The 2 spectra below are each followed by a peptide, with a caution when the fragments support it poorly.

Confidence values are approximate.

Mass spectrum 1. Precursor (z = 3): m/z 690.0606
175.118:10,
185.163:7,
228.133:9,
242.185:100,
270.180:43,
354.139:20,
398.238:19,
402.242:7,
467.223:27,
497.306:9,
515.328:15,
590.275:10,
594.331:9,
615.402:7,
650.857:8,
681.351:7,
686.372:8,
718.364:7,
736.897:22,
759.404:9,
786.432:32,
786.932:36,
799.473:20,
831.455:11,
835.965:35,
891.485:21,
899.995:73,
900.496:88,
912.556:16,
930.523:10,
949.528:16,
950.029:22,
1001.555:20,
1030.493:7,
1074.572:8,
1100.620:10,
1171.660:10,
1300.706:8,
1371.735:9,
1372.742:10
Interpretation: (+57.02)-IVQVVTAEAVAVLKGEQEK (prob. 75%)
Neutral mass: 2067.160 Da
Fragment ions:
m/z 228.133: VQ internal
m/z 242.185: a2
m/z 270.180: b2
m/z 398.238: b3
m/z 497.306: b4
m/z 590.275: y5
m/z 650.857: y12++
m/z 686.372: y13++
m/z 718.364: y6
m/z 736.897: y14++
m/z 786.432: y15++
m/z 786.932: y15++ iso1
m/z 831.455: y7
m/z 835.965: y16++
m/z 891.485: y17-NH3++
m/z 899.995: y17++
m/z 900.496: y17++ iso1
m/z 930.523: y8
m/z 949.528: y18++
m/z 950.029: y18++ iso1
m/z 1001.555: y9
m/z 1100.620: y10
m/z 1171.660: y11
m/z 1300.706: y12
m/z 1371.735: y13
m/z 1372.742: y13 iso1

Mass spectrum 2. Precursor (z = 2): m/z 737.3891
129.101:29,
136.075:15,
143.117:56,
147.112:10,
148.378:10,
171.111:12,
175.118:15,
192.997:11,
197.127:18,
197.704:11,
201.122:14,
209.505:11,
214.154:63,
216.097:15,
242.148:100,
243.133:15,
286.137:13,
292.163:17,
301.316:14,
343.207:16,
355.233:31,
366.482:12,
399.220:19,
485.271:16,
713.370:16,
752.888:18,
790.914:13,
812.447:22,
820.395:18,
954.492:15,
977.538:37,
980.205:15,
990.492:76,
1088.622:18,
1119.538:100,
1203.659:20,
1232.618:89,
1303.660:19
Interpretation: (+57.02)-LAIEGLQDSFPAR (prob. 80%)
Neutral mass: 1472.764 Da
Fragment ions:
m/z 143.117: a1
m/z 171.111: b1
m/z 175.118: y1
m/z 214.154: a2
m/z 242.148: b2
m/z 243.133: IE internal
m/z 343.207: y3
m/z 355.233: b3
m/z 820.395: y7
m/z 990.492: y9
m/z 1119.538: y10
m/z 1232.618: y11
m/z 1303.660: y12

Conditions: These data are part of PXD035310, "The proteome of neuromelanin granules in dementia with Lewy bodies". Species sampled: Homo sapiens. Exploratory study of the proteome of neuromelanin granules and the surrounding substantia nigra tissue, isolated by laser microdissection from post-mortem brains of dementia with Lewy bodies cases and healthy controls. Global label-free data-dependent proteomics was validated by targeted parallel reaction monitoring. The digest was prepared with trypsin. Instrument used: Orbitrap Fusion Lumos. Fragmentation used: HCD.